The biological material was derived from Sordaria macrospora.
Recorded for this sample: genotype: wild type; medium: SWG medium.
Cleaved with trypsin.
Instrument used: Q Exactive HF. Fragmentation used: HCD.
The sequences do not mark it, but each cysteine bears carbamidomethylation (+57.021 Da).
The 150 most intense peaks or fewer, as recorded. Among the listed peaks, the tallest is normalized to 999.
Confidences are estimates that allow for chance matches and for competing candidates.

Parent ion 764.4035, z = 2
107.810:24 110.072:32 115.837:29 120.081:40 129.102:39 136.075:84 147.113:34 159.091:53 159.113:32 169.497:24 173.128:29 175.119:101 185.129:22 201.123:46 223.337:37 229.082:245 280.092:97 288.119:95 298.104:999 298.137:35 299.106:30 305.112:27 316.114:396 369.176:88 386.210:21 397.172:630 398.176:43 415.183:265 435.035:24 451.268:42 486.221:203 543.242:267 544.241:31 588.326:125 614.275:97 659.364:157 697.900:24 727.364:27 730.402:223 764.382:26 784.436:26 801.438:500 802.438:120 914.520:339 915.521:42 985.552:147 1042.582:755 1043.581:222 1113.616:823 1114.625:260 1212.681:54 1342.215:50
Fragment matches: 175.119: y1; 451.268: y3; 588.326: y4; 659.364: y5; 730.402: y6; 801.438: y7; 914.520: y8; 985.552: y9; 1042.582: y10; 1113.616: y11; 1212.681: y12; 229.082: b2; 316.114: b3; 415.183: b4; 486.221: b5; 543.242: b6; 614.275: b7; 727.364: b8; 298.104: b3-H2O; 397.172: b4-H2O; 288.119: a3; 185.129: internal AI; 110.072: Imm-H; 136.075: Imm-Y; 299.106: b3-H2O 13C; 398.176: b4-H2O 13C; 544.241: b6 13C; 802.438: y7 13C; 915.521: y8 13C; 1043.581: y10 13C; 1114.625: y11 13C
Candidates, best first: {"[Formyl]-EASVAGAIAAAHYIR": "90%"}
Monoisotopic mass: 1526.7841 Da
Cleavages seen: 12 of 14
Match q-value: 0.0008
Protein's organism: Sordaria macrospora
Residues whose order the peaks leave open: E1-A2, Y13-I14